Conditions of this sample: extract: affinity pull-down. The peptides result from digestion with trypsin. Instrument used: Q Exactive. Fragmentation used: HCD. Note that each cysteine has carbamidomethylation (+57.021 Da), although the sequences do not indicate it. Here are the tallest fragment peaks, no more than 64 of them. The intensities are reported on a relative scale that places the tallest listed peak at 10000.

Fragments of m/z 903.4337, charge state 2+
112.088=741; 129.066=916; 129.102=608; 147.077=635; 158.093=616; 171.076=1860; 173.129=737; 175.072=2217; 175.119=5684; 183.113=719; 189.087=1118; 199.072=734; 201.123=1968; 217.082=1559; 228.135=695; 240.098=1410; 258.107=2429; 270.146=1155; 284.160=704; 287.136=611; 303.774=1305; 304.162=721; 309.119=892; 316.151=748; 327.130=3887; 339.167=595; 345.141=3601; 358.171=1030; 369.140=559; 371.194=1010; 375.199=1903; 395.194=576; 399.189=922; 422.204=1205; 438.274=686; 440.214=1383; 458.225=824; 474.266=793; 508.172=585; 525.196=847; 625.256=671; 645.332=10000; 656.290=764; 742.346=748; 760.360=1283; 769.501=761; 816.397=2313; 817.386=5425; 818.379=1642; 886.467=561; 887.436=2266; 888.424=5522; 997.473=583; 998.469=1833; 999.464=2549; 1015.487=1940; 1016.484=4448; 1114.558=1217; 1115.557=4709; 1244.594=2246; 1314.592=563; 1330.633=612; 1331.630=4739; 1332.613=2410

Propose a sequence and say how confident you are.
SSTSLSEVQAGNGNVAER
Conf.: near certain

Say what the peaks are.
* 112.088 = immonium R-NH3
* 129.066 = int(AG)
* 147.077 = a2
* 158.093 = y1-NH3
* 171.076 = int(ST-H2O)
* 173.129 = int(SL-CO)
* 175.072 = b2
* 175.119 = y1
* 183.113 = int(SL-H2O)
* 189.087 = int(ST)
* 199.072 = int(SE-H2O)
* 201.123 = int(SL)
* 217.082 = int(SE)
* 228.135 = int(VQ)
* 258.107 = b3-H2O
* 287.136 = y2-NH3
* 304.162 = y2
* 316.151 = int(SEV)
* 345.141 = b4-H2O
* 358.171 = y3-NH3
* 375.199 = y3
* 458.225 = b5-H2O
* 474.266 = y4
* 645.332 = y6
* 742.346 = y7-NH3
* 816.397 = y8
* 887.436 = y9
* 997.473 = y10-H2O
* 998.469 = y10-NH3
* 1015.487 = y10
* 1114.558 = y11
* 1314.592 = b14-H2O
* 1330.633 = y13
* 1332.613 = b14